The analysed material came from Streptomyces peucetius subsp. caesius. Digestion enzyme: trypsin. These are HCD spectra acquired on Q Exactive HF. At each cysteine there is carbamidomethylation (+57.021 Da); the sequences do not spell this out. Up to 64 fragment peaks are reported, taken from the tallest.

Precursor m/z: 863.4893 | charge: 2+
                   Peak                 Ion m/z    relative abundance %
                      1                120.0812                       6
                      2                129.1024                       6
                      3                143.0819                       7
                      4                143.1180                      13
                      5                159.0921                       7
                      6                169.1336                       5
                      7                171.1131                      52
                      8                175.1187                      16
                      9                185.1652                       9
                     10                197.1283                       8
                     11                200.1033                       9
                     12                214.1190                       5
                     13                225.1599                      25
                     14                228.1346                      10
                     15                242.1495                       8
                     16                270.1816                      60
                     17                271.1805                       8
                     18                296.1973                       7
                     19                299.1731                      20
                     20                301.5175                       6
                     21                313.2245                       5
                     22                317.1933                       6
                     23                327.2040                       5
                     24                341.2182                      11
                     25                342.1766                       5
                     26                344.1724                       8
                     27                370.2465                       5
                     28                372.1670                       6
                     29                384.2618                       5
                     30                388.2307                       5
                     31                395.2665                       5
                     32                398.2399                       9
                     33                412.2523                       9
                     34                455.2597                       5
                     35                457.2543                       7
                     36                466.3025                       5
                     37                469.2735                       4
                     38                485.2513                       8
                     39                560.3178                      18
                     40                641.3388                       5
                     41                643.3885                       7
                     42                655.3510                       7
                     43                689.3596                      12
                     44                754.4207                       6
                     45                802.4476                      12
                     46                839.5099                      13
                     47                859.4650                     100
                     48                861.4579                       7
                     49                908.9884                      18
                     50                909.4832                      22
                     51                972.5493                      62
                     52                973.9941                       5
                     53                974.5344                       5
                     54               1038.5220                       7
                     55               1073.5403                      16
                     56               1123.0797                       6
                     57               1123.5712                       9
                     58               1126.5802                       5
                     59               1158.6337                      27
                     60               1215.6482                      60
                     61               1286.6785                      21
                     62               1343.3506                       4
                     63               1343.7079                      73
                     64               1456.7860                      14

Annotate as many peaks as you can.
175.1187 -> y1 +R; 317.1933 -> y3 +AA; 388.2307 -> y4 +A; 560.3178 -> y6 +TA; 689.3596 -> y7 +E; 802.4476 -> y8 +L; 859.4650 -> y9 +G; 972.5493 -> y10 +I; 1158.6337 -> y11 +W; 1215.6482 -> y12 +G; 1286.6785 -> y13 +A; 1343.7079 -> y14 +G; 1456.7860 -> y15 +I; 171.1131 -> b2 +VA; 270.1816 -> b3 +V; 754.4207 -> b8; 143.1180 -> a2; 143.0819 -> internal AA; 214.1190 -> internal AAA; 242.1495 -> internal IGA; 299.1731 -> internal IGAG; 341.2182 -> internal AVIG; 372.1670 -> internal GAGW; 159.0921 -> W immonium

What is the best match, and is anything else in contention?
* VAVIGAGWIGLETAAAAR	99%

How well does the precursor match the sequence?
Calculated m/z 863.4860 implies an error of +3.9 ppm.

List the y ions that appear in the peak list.
y1, y3, y4, y6, y7, y8, y9, y10, y11, y12, y13, y14 and y15.